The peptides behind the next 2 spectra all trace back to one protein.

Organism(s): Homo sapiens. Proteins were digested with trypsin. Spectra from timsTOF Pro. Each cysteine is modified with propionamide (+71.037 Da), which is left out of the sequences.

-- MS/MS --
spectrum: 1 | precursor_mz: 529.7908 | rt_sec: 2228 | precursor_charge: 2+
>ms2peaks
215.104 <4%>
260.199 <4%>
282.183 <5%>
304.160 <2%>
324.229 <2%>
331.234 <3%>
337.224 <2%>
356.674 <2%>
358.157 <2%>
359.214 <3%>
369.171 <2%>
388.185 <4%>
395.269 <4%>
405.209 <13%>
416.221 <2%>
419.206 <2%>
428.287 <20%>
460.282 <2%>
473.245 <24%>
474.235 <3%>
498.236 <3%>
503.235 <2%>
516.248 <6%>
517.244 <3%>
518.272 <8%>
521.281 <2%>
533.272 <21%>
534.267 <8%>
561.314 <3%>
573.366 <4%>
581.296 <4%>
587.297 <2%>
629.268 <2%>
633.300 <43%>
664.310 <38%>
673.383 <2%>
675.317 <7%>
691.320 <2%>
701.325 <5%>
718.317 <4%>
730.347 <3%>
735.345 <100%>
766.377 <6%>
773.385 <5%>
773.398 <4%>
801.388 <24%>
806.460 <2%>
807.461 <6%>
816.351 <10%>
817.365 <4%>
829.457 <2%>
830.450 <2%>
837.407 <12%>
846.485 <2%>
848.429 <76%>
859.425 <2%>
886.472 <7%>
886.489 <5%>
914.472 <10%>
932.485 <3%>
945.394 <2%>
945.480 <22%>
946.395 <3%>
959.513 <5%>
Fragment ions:
- y2 +ER, 304.160
- y3 +T, 405.209
- y4 +Q, 533.272
- y5 +M, 664.310
- y6 +A, 735.345
- y7 +L, 848.429
- y8 +P, 945.480
- y8 2+, 473.245
- b3 +LPL, 324.229
- b4 +A, 395.269
- y3-NH3, 388.185
- y4-NH3, 516.248
- y6-NH3, 718.317
- precursor-NH3 2+, 521.281
- internal PLA, 282.183
Interpretation: LPLAMQTER (prob. 99%)

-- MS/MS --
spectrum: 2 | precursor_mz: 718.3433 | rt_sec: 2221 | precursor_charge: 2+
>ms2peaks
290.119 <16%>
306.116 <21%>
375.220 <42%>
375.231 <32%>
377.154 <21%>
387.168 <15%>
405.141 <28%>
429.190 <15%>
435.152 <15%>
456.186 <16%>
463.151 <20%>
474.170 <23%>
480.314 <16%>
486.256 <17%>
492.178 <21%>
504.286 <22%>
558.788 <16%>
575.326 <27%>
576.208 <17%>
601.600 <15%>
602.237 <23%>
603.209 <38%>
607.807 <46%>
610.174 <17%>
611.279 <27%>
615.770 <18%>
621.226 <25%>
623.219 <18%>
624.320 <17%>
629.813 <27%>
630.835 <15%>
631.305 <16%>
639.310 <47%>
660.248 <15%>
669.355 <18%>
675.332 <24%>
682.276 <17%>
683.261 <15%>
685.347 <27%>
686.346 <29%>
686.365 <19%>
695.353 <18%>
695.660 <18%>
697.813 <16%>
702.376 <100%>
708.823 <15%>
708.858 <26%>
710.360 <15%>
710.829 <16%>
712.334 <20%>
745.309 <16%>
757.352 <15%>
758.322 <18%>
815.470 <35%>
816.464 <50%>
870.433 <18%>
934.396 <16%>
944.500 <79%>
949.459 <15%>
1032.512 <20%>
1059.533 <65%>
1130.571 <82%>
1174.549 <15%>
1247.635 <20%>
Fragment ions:
- y3 +LDK, 375.220
- y6 +QAQ, 702.376
- y7 +I, 815.470
- y8 +E, 944.500
- y9 +D, 1059.533
- y10 +A, 1130.571
- y11 2+ +M[+15.9949], 639.310
- b3 +SAM[+15.9949], 306.116
- b4 +A, 377.154
- b5 +D, 492.178
- b6 +E, 621.226
- b11, 1174.549
- y4-NH3, 486.256
- y6-NH3, 685.347
- b5-H2O, 474.170
- b6-H2O, 603.209
- precursor-CH4SO 2+, 686.346
- internal AM[+15.9949]A, 290.119
- internal M[+15.9949]ADE, 463.151
Interpretation: SAM[+15.9949]ADEIQAQLDK (prob. 99%)

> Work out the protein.
Spectrin beta chain, non-erythrocytic 4 (SPTBN4, Q9H254).